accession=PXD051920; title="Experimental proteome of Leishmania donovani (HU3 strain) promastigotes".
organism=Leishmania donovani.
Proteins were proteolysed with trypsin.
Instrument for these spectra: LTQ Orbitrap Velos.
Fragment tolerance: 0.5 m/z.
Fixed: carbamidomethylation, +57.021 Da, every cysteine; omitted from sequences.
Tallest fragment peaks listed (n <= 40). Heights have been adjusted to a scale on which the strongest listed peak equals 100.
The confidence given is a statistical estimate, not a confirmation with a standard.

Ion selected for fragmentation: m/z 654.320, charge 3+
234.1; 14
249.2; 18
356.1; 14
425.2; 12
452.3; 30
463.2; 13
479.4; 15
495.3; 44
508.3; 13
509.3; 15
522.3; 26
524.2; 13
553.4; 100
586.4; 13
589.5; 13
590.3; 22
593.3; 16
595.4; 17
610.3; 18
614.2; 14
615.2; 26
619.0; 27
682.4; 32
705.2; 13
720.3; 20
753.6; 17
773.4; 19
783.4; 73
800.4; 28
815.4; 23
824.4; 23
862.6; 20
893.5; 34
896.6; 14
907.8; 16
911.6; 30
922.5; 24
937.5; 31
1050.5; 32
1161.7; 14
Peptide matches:
- (-17.03)-QHFVHFSALQTETGGYR, probability 99%
Modified residues: cyclisation to pyroglutamate on the N-terminus; Formula: C89H125N25O26; Calculated monoisotopic mass: 1959.9228 Da; Intensity explained: 42%; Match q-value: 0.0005; Neutral mass: 1959.938 Da; Order not fixed by the main ion series: Q1-H2, F3-V4, H5-A8, G14-R17
Fragment ions:
452.3 y4+
553.4 y5+
682.4 y6+
783.4 y7+
911.6 y8+
249.2 b2+
495.3 b4+
937.5 b8+
1050.5 b9+
705.2 b12++